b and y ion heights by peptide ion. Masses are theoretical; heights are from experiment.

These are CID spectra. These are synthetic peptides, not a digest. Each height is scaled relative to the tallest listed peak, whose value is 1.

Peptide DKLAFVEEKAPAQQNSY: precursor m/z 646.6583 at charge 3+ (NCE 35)
182.081 Th, 0.01 = y1
244.129 Th, 0.01 = b2
269.113 Th, 0.04 = y2
288.163 Th, 0.01 = b5++
337.697 Th, 0.01 = b6++
357.213 Th, 0.01 = b3
383.156 Th, 0.03 = y3
402.219 Th, 0.01 = b7++
428.250 Th, 0.04 = b4
466.740 Th, 0.01 = b8++
511.215 Th, 0.08 = y4
530.787 Th, 0.09 = b9++
566.306 Th, 0.34 = b10++
568.273 Th, 0.02 = y10++
575.319 Th, 0.06 = b5
632.794 Th, 0.03 = y11++
639.273 Th, 0.01 = y5
650.351 Th, 0.03 = b12++
674.387 Th, 0.12 = b6
682.328 Th, 0.01 = y12++
710.310 Th, 0.01 = y6
714.380 Th, 0.36 = b13++
755.862 Th, 0.02 = y13++
778.409 Th, 0.32 = b14++
791.381 Th, 0.04 = y14++
803.430 Th, 0.05 = b7
807.363 Th, 0.21 = y7
835.431 Th, 0.36 = b15++
847.923 Th, 0.01 = y15++
878.947 Th, 1.00 = b16++
932.472 Th, 0.05 = b8
1006.495 Th, 0.01 = y9
1060.567 Th, 0.01 = b9
1131.604 Th, 0.01 = b10
1135.538 Th, 0.01 = y10
1228.657 Th, 0.01 = b11
1264.580 Th, 0.01 = y11
1299.694 Th, 0.01 = b12
1427.753 Th, 0.01 = b13
1555.812 Th, 0.01 = b14

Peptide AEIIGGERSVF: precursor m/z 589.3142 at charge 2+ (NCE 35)
166.086 Th, 0.02 = y1
201.087 Th, 0.14 = b2
265.155 Th, 0.05 = y2
314.171 Th, 0.40 = b3
319.169 Th, 0.01 = y5++
352.187 Th, 0.02 = y3
413.725 Th, 0.03 = b8++
427.255 Th, 0.28 = b4
432.732 Th, 0.03 = y8++
457.241 Th, 0.13 = b9++
484.277 Th, 0.17 = b5
489.274 Th, 0.23 = y9++
506.775 Th, 0.76 = b10++
508.288 Th, 0.10 = y4
541.298 Th, 0.03 = b6
553.796 Th, 0.01 = y10++
637.330 Th, 0.05 = y5
670.341 Th, 0.05 = b7
694.352 Th, 0.30 = y6
751.373 Th, 1.00 = y7
826.442 Th, 0.08 = b8
864.457 Th, 0.39 = y8
913.474 Th, 0.17 = b9
977.541 Th, 0.10 = y9
1012.542 Th, 0.50 = b10

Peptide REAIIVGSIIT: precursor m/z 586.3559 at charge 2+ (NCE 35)
233.150 Th, 0.10 = y2
286.151 Th, 0.01 = b2
292.182 Th, 0.01 = b5++
341.716 Th, 0.01 = b6++
346.234 Th, 0.01 = y3
357.188 Th, 0.01 = b3
370.227 Th, 0.01 = b7++
413.743 Th, 0.03 = b8++
433.266 Th, 0.01 = y4
470.272 Th, 0.59 = b4
470.285 Th, 0.59 = b9++
490.287 Th, 0.06 = y5
526.827 Th, 1.00 = b10++
583.356 Th, 0.01 = b5
589.356 Th, 0.01 = y6
682.425 Th, 0.17 = b6
702.440 Th, 0.03 = y7
739.446 Th, 0.02 = b7
815.524 Th, 0.01 = y8
826.478 Th, 0.09 = b8
886.561 Th, 0.01 = y9
939.562 Th, 0.57 = b9
1015.603 Th, 0.01 = y10
1052.646 Th, 0.02 = b10

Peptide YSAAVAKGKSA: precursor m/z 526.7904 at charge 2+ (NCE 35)
177.087 Th, 0.13 = y2
251.103 Th, 0.16 = b2
281.171 Th, 0.01 = y6++
305.182 Th, 0.06 = y3
322.140 Th, 0.12 = b3
330.706 Th, 0.04 = y7++
346.192 Th, 0.01 = b7++
362.203 Th, 0.16 = y4
366.224 Th, 0.08 = y8++
393.177 Th, 0.33 = b4
401.743 Th, 0.73 = y9++
438.751 Th, 0.26 = b9++
445.259 Th, 0.31 = y10++
482.267 Th, 0.77 = b10++
490.298 Th, 0.26 = y5
492.245 Th, 0.21 = b5
561.336 Th, 1.00 = y6
563.282 Th, 0.10 = b6
660.404 Th, 0.67 = y7
691.377 Th, 0.06 = b7
731.441 Th, 0.42 = y8
748.399 Th, 0.04 = b8
802.478 Th, 0.39 = y9
876.494 Th, 0.48 = b9
889.510 Th, 0.06 = y10

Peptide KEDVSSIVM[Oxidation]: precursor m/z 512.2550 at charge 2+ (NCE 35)
166.053 Th, 0.36 = y1
258.145 Th, 0.01 = b2
265.122 Th, 0.39 = y2
280.140 Th, 0.01 = b5++
373.172 Th, 0.02 = b3
378.206 Th, 0.05 = y3
380.198 Th, 0.01 = b7++
429.732 Th, 0.05 = b8++
465.238 Th, 0.09 = y4
472.240 Th, 0.25 = b4
552.270 Th, 0.21 = y5
559.272 Th, 0.11 = b5
646.304 Th, 0.07 = b6
651.338 Th, 0.02 = y6
759.388 Th, 0.54 = b7
766.365 Th, 0.01 = y7
858.457 Th, 1.00 = b8
895.408 Th, 0.01 = y8